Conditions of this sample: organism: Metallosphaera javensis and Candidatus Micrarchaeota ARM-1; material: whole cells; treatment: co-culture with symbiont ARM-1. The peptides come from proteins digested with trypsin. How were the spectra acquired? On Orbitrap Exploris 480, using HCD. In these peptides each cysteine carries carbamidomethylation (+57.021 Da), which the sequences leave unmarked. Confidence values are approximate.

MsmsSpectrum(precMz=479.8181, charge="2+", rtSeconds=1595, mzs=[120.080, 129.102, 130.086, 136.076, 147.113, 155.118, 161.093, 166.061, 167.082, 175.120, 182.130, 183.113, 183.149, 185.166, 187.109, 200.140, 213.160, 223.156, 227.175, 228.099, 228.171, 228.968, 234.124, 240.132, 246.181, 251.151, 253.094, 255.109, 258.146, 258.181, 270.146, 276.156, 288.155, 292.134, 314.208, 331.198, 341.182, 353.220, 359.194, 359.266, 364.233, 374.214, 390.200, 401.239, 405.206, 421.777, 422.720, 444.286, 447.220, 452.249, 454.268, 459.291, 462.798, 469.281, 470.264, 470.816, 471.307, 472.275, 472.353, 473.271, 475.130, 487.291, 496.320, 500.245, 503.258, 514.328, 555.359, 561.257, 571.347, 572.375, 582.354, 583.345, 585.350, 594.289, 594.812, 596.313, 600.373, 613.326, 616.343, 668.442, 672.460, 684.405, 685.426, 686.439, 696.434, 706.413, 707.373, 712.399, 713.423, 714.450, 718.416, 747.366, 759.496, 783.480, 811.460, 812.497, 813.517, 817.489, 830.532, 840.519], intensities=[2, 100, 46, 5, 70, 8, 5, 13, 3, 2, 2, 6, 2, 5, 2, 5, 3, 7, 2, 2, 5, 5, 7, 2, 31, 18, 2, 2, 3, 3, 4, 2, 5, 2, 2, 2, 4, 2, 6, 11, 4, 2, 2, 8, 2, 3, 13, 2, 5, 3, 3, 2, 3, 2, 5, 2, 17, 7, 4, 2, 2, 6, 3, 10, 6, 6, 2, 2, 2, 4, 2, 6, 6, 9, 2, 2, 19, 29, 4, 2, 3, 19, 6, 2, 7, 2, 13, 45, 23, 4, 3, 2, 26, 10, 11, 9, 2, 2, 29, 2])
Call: KASSLILVK
Match probability: 80%
Close rivals: KASSIILVK [20%]
Mass alone cannot separate the I and L versions.
Neutral mass: 957.622 Da
Labelled peaks, assuming the first:
  147.113 y1 +K
  246.181 y2 +V
  359.266 y3 +L
  472.353 y4 +I
  672.460 y6 +SL
  759.496 y7 +S
  830.532 y8 +A
  200.140 b2 +KA
  487.291 b5 +SSL
  600.373 b6 +I
  129.102 y1-H2O
  130.086 y1-NH3
  228.171 y2-H2O
  813.517 y8-NH3
  182.130 b2-H2O
  183.113 b2-NH3
  270.146 b3-NH3
  469.281 b5-H2O
  470.264 b5-NH3
  582.354 b6-H2O
  583.345 b6-NH3
  696.434 b7-NH3
  459.291 a5
  572.375 a6
  470.816 prec-H2O^2
  471.307 prec-NH3^2
  288.155 internal-SSL
  314.208 internal-SLI
  359.194 internal-ASSL
  401.239 internal-SSLI